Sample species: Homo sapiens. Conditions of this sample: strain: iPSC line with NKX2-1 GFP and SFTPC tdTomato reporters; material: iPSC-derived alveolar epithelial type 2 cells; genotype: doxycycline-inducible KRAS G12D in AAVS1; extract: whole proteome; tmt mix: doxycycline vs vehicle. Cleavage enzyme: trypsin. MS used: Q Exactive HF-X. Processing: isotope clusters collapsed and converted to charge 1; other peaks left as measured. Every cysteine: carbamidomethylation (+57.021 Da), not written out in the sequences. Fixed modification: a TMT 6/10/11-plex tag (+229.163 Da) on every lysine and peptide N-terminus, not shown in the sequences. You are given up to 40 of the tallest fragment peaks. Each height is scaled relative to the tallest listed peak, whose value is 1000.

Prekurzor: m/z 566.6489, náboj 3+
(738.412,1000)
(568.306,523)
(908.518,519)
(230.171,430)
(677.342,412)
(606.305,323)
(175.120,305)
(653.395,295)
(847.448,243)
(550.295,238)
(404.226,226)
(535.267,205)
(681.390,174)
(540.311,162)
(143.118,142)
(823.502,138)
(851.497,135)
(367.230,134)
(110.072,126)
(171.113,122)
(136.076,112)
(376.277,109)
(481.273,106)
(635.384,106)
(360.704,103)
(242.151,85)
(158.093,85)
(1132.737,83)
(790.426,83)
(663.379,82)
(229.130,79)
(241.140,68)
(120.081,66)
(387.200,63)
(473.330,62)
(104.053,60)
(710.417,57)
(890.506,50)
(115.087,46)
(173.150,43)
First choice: HGGSLGLGLAAMGTAR, probability 0.99
PTMs: only the fixed ones
Molecular formula: C69[13C]4H125N22[15N]O21S
Calculated mass: 1696.9246 Da
Matched intensity: 92%
Bond coverage: 12 of 15
Source protein: 26S proteasome non-ATPase regulatory subunit 1 (PSMD1, Q99460)
Location: 475-490
Taxon: Homo sapiens
Observed mass: 1696.925 Da
Matched peaks:
(738.412,1000) [b6]
(568.306,523) [b4]
(908.518,519) [b8]
(230.171,430) [tag ion]
(677.342,412) [y7]
(606.305,323) [y6]
(175.120,305) [y1]
(653.395,295) [a5]
(847.448,243) [y9]
(550.295,238) [b4-H2O]
(404.226,226) [y4]
(535.267,205) [y5]
(681.390,174) [b5]
(540.311,162) [a4]
(143.118,142) [internal LG-CO]
(823.502,138) [a7]
(851.497,135) [b7]
(367.230,134) [b1]
(110.072,126) [imm H]
(171.113,122) [internal LG]
(136.076,112) [unassigned]
(376.277,109) [unassigned]
(481.273,106) [b3]
(635.384,106) [unassigned]
(360.704,103) [b6-H2O^2]
(242.151,85) [internal GLA]
(158.093,85) [y1-NH3]
(1132.737,83) [unassigned]
(790.426,83) [y8]
(663.379,82) [b5-H2O]
(229.130,79) [y2-NH3]
(241.140,68) [b3^2]
(120.081,66) [unassigned]
(387.200,63) [y4-NH3]
(473.330,62) [unassigned]
(104.053,60) [imm M]
(710.417,57) [a6]
(890.506,50) [b8-H2O]
(115.087,46) [unassigned]
(173.150,43) [unassigned]